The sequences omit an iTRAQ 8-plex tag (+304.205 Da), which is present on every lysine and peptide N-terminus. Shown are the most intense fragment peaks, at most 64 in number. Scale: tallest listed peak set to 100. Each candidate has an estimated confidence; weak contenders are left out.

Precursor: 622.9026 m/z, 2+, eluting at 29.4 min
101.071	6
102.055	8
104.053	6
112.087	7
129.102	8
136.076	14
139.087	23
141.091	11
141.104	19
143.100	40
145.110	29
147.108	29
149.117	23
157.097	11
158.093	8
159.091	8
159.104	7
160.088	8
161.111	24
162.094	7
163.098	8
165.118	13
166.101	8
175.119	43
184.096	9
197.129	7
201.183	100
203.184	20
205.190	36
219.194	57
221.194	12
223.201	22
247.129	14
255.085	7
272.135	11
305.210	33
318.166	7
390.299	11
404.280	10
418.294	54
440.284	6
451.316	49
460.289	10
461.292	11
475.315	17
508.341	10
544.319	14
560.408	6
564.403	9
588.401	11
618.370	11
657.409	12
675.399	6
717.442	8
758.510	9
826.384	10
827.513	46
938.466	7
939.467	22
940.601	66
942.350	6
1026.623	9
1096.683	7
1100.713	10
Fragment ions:
- 418.294: b1
- 827.513: y8
- 175.119: y1
- 305.210: cleaved tag
- 475.315: b2
- 544.319: y5
- 657.409: y6
- 272.135: y2-NH3
- 390.299: a1
- 588.401: b3
- 758.510: b5
- 158.093: y1-NH3
- 112.087: immonium R-NH3
- 560.408: a3
Candidate: LGIIGVVNR (50%); else LGLIGVVNR (50%)

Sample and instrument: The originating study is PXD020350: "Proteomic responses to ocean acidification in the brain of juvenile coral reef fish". Sampled organism(s): Acanthochromis polyacanthus. Sample conditions: material: whole brain; time: juvenile, 5 weeks old; extract: protein, tryptic peptides, SCX fractionated; mixed channels: control and elevated CO2 (short-term, long-term, inter-generational) for sensitive and tolerant parental phenotypes. The digest was prepared with trypsin. Source instrument: Q Exactive HF.